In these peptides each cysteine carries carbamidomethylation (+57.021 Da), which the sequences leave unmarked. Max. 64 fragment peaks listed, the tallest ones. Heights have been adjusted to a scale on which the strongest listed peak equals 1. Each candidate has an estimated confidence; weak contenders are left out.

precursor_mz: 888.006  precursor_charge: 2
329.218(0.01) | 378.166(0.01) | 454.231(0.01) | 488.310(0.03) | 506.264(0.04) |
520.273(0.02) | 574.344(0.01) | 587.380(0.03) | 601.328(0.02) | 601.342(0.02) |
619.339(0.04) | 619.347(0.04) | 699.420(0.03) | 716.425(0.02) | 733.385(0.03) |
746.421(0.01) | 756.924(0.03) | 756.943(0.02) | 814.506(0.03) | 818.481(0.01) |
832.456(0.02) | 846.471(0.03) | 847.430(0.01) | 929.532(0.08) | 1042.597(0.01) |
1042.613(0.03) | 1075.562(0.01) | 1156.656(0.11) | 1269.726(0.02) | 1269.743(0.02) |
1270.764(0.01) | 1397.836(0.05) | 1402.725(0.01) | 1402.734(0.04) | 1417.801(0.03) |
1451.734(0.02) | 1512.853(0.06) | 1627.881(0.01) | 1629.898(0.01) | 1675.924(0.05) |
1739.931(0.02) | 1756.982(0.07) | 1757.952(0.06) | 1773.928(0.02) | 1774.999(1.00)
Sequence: VYDKLNIDNIVDLLK
How sure: 99%
PTMs: none
Calculated mass: 1773.9877 Da
Cleavages seen: 11 of 14
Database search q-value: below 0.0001
Precursor neutral mass: 1773.997 Da
Fragment assignments:
329.218(0.01) <?> | 378.166(0.01) <b3> | 454.231(0.01) <?> | 488.310(0.03) <y4> | 506.264(0.04) <b4> |
520.273(0.02) <?> | 574.344(0.01) <?> | 587.380(0.03) <y5> | 601.328(0.02) <b5-H2O> | 601.342(0.02) <?> |
619.339(0.04) <?> | 619.347(0.04) <b5> | 699.420(0.03) <y12++> | 716.425(0.02) <?> | 733.385(0.03) <b6> |
746.421(0.01) <?> | 756.924(0.03) <?> | 756.943(0.02) <y13++> | 814.506(0.03) <y7> | 818.481(0.01) <a7> |
832.456(0.02) <?> | 846.471(0.03) <b7> | 847.430(0.01) <?> | 929.532(0.08) <y8> | 1042.597(0.01) <?> |
1042.613(0.03) <y9> | 1075.562(0.01) <?> | 1156.656(0.11) <y10> | 1269.726(0.02) <?> | 1269.743(0.02) <y11> |
1270.764(0.01) <?> | 1397.836(0.05) <y12> | 1402.725(0.01) <b12> | 1402.734(0.04) <?> | 1417.801(0.03) <?> |
1451.734(0.02) <?> | 1512.853(0.06) <y13> | 1627.881(0.01) <?> | 1629.898(0.01) <?> | 1675.924(0.05) <y14> |
1739.931(0.02) <?> | 1756.982(0.07) <?> | 1757.952(0.06) <?> | 1773.928(0.02) <?> | 1774.999(1.00) <parent>

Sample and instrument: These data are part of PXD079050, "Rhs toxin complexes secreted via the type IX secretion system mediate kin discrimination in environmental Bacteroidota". The sample is from Chryseobacterium nematophagum. Conditions of this sample: material: culture supernatant (secreted proteins); genotype: wild type; time: overnight culture; extract: TCA precipitation. The digesting enzyme was trypsin. Measurements were performed with timsTOF HT as the instrument.